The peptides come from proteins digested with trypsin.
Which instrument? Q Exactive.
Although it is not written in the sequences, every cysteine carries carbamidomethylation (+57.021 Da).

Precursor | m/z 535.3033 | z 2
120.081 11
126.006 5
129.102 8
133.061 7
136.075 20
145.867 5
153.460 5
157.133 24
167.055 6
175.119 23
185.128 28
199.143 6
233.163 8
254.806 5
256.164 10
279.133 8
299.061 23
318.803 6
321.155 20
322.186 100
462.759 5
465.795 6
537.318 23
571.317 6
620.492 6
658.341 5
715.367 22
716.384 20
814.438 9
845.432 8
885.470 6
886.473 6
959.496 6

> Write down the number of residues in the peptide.
The peptide is 11 residues long.

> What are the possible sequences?
ALAVGSPAEVR
Estimated probability: 99%

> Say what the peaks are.
157.133 is a2, 175.119 is y1, 185.128 is b2, 256.164 is b3, 571.317 is y5, 658.341 is y6, 715.367 is y7, 814.438 is y8, 885.470 is y9, 886.473 is y9 M+1

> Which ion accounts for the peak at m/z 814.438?
It is y8 at m/z 814.438: the last 8 residues (VGSPAEVR), charge 1+.